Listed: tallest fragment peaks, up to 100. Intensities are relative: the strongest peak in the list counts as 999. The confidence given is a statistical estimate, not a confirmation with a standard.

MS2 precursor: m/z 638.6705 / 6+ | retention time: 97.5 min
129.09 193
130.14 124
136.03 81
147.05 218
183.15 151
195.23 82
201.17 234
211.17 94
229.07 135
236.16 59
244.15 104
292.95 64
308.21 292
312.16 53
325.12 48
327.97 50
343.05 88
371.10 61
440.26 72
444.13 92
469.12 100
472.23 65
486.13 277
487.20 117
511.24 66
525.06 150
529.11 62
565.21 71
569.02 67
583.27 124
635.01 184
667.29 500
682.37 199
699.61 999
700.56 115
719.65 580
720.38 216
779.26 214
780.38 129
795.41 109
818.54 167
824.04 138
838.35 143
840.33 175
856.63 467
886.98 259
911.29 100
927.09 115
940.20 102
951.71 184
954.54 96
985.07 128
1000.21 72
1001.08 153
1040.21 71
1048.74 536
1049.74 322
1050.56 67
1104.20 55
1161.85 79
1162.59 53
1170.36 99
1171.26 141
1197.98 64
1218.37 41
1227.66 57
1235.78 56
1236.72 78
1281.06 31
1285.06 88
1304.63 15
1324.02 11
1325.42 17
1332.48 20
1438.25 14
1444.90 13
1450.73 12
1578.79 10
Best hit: ASPSSVDPVIPPIPMNEPPPGFRDILLREGPEGFAK (prob. 99%)
Modified residues: none
Explained intensity: 40%
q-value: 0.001
Protein: Pyruvate carboxylase (pc.L, A0A974D4L2)
Protein positions: 520-555
Taxon: Xenopus laevis
Measured neutral mass: 3825.979 Da
Assignments:
147.05 y1
183.15 y3²⁺
1444.90 y13
951.71 y17²⁺
1000.21 y18²⁺
667.29 y18³⁺
1048.74 y19²⁺
699.61 y19³⁺
1170.36 y21²⁺
1235.78 y22²⁺
856.63 y23³⁺
1162.59 y32³⁺
343.05 b4
529.11 b6
840.33 b9
129.09 y1-H2O
201.17 y2-NH3
1104.20 y20-H2O²⁺
511.24 b6-H2O
954.54 b19-H2O²⁺

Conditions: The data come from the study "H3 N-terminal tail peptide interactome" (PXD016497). The sample was taken from Xenopus laevis. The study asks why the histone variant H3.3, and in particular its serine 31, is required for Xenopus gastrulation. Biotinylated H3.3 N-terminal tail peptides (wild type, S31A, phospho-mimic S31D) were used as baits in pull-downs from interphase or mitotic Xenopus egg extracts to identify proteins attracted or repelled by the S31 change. Sample conditions: material: egg extract; extract: biotinylated H3.3 N-terminal tail peptide pull-down, streptavidin beads. Peptides were produced with trypsin as the protease. How were the spectra acquired? On Orbitrap Fusion, using HCD. Fragments were measured at unit resolution, so match them within 0.5 m/z.